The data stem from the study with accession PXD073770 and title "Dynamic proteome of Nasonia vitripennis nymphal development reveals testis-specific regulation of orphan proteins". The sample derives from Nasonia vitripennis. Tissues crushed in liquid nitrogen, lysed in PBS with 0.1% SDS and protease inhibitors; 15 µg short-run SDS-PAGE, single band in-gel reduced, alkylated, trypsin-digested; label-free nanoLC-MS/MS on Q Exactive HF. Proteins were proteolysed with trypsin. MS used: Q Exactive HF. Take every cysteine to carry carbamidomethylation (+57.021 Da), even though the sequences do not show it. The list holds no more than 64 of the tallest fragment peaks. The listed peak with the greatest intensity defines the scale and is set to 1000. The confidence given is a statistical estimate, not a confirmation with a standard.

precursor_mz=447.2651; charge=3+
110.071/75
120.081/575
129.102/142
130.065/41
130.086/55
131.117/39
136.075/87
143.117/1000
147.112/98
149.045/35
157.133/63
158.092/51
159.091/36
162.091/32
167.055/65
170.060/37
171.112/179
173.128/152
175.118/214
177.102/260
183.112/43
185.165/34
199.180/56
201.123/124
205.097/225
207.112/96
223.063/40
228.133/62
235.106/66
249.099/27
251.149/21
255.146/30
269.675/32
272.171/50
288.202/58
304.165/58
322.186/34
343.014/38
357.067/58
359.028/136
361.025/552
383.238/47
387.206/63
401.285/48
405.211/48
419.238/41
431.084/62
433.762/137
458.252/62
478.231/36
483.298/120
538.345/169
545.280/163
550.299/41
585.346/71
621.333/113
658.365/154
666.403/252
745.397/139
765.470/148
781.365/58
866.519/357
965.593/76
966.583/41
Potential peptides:
- GIGFVTVQHLLR (high)
PTMs: none
Formula: C62H102N18O15
Calculated mass: 1338.7772 Da
Organism: Nasonia vitripennis
Measured neutral mass: 1338.773 Da
Peak assignments: a2 at 143.117; imm. F at 120.081; y7 at 866.519; int(GF-28) at 177.102; y5 at 666.403; int(GF) at 205.097; y1 at 175.118; b2 at 171.112; y4 at 538.345; int(VT-28) at 173.128; y6 at 765.470; y7^2 at 433.762; int(VT) at 201.123; y8^2 at 483.298; y8 at 965.593; imm. H at 110.071; y10^2 at 585.346; b3 at 228.133; y2 at 288.202; int(GFV) at 304.165; y1-17 at 158.092; y3 at 401.285; int(GFVT) at 405.211; y6^2 at 383.238; int(VT-18) at 183.112; y4^2 at 269.675; int(HL) at 251.149